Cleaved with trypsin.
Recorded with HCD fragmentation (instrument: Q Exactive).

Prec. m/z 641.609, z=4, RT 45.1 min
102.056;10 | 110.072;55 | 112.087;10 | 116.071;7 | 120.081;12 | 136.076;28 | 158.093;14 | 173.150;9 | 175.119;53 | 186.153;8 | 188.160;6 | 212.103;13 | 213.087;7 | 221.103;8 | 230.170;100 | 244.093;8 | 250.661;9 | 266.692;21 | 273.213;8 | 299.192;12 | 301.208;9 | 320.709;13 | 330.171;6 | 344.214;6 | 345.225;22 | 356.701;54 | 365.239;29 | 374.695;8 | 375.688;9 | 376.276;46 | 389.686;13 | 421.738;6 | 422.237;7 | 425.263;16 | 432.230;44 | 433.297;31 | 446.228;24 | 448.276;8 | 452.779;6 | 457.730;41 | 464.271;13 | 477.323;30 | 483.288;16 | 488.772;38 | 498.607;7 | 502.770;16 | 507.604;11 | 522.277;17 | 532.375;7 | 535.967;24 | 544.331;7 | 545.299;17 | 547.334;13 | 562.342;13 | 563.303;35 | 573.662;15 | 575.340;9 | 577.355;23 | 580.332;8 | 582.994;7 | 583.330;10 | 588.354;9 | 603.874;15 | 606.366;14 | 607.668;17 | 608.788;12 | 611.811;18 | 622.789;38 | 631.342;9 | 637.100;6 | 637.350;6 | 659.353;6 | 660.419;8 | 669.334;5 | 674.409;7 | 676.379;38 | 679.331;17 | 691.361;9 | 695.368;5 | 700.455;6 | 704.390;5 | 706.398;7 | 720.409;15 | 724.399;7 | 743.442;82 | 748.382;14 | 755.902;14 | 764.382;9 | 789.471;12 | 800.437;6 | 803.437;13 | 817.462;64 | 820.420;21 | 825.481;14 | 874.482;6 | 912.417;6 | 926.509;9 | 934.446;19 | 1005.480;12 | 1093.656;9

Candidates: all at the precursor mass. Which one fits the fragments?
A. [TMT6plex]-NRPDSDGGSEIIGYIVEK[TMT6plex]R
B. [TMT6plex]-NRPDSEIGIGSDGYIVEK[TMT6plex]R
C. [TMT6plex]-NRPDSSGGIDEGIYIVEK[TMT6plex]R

Answer: A

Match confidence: 90%
Peak identities: 230.170 [intact tag], 356.701 [b4++], 175.119 [y1+], 457.730 [b6++], 622.789 [b10++], 136.076 [Imm-Y], 266.692 [y2++], 679.331 [b11++], 483.288 [b2-NH3+], 603.874 [y8++], 158.093 [y1-NH3+], 825.481 [y13++], 547.334 [y7++], 102.056 [Imm-E], 112.087 [Imm-R-NH3], 250.661 [b2++], 926.509 [y15++], 764.382 [b13++], 1093.656 [y7+], 660.419 [y9++], 532.375 [y2+], 637.350 [parent-NH3++++], 874.482 [y14-NH3++], 637.100 [parent-H2O++++], 344.214 [b1+], 695.368 [b4-NH3+]